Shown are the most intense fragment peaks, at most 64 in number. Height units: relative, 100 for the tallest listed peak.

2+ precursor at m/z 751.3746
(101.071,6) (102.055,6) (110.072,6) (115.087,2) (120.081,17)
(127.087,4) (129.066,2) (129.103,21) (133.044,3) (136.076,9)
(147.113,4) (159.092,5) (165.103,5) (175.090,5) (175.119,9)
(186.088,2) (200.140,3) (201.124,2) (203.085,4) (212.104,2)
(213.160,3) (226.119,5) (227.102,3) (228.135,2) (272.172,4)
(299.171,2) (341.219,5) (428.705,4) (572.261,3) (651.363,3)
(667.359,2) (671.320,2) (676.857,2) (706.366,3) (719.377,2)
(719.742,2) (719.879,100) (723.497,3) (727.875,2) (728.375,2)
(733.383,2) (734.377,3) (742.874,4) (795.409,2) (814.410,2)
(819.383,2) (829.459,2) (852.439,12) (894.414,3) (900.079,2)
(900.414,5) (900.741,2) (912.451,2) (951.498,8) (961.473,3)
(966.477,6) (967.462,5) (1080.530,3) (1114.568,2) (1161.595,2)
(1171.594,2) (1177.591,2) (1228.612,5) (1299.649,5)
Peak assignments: imm(F) 120.081, y7 852.439, y1 175.119, imm(Y) 136.076, y8 951.498, imm(Q) 101.071, a2 175.090, y12 1299.649, y11 1228.612, b2 203.085, y2 272.172, y10 1171.594, y9 1114.568, y5 667.359, AGG internal 186.088, y6 795.409
Proposed sequence: AMAGGYVGQTFFPR, 0.90
PTMs: none | Calculated mass: 1500.7184 Da | Error: +10.8 ppm | Intensity explained: 26% | Bond coverage: 10 of 13 | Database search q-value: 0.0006 | Precursor neutral mass: 1500.735 Da

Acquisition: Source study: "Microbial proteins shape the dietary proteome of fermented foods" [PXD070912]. Sample conditions: material: tempeh; extract: SDS lysate, S-Trap tryptic peptides. Proteins were proteolysed with trypsin. The peptide ions were fragmented by HCD; the mass spectrometer was Orbitrap Exploris 480.